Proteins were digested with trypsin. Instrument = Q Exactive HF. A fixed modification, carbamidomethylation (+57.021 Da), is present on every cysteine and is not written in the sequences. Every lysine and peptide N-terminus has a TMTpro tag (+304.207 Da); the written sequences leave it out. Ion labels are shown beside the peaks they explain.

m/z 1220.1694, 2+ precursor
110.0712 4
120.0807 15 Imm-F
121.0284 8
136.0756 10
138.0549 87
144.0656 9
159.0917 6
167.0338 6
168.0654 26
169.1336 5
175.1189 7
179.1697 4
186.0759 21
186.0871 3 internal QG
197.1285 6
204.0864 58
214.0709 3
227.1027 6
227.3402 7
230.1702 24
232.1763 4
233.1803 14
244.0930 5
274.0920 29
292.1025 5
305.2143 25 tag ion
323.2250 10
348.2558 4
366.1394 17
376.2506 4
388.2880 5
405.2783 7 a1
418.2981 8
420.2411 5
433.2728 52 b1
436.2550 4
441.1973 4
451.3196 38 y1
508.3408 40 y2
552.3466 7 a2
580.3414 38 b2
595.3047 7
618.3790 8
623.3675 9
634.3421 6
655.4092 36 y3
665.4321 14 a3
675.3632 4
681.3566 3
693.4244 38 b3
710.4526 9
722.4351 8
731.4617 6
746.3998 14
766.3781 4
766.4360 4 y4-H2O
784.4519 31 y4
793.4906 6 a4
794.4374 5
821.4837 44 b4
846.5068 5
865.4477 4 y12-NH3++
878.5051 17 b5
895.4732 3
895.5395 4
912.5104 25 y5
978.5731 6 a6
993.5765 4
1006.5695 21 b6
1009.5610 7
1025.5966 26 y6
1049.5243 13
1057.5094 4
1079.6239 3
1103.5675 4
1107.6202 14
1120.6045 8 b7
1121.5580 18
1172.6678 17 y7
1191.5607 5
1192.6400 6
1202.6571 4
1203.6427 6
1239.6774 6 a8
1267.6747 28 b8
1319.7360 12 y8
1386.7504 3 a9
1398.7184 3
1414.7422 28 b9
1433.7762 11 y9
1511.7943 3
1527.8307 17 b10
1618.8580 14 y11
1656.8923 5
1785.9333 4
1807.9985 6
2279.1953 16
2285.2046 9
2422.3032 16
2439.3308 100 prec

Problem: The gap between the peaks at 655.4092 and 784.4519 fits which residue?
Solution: The residue matching the gap of 129.0427 is glutamate (E), residue mass 129.0426.

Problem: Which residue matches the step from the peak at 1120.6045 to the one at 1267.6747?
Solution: For a gap of 147.0702, the match is phenylalanine (F), with residue mass 147.0684.

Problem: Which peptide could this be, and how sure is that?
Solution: QFLQGQNFFLQEFGK
Match confidence: 99%

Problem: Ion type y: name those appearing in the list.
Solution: y1, y2, y3, y4, y5, y6, y7, y8, y9 and y11.

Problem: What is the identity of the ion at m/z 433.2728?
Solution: m/z 433.2728 is assigned as b1, that is, the first residue (Q), charge 1+.

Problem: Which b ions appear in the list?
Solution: b1, b2, b3, b4, b5, b6, b7, b8, b9 and b10.